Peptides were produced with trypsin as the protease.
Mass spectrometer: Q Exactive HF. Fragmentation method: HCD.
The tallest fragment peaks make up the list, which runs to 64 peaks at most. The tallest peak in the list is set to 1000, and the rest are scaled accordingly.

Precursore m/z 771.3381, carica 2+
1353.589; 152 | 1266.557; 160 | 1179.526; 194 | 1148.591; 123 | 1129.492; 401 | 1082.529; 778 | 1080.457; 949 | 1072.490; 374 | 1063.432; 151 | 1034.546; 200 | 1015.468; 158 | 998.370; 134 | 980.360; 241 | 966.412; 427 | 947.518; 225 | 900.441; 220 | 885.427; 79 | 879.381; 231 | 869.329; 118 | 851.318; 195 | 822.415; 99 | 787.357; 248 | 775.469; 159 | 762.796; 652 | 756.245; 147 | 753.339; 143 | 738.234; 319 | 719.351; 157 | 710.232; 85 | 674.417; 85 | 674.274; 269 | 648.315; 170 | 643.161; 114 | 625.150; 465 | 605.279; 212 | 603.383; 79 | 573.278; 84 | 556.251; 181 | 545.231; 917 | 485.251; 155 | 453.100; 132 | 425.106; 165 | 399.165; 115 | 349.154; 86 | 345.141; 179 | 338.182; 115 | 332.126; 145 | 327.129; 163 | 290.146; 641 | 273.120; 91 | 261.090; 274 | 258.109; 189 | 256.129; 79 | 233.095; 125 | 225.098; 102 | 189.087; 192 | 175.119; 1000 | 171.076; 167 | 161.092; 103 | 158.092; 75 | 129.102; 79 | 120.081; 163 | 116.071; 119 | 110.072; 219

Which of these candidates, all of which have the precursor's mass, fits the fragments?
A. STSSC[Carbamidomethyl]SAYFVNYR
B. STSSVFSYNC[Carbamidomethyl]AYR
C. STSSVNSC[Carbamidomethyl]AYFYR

STSSVNSC[Carbamidomethyl]AYFYR, option C. A count of matched b and y ions gives 6 for A, 7 for B and 12 for C.

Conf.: very strong
Assignments: 120.081 imm(F); 158.092 y1-NH3; 161.092 a2; 171.076 b2-H2O; 175.119 y1; 189.087 b2; 258.109 b3-H2O; 338.182 y2; 345.141 b4-H2O; 485.251 y3; 648.315 y4; 719.351 y5; 879.381 y6; 966.412 y7; 1063.432 y8-NH3; 1080.457 y8; 1179.526 y9; 1266.557 y10; 1353.589 y11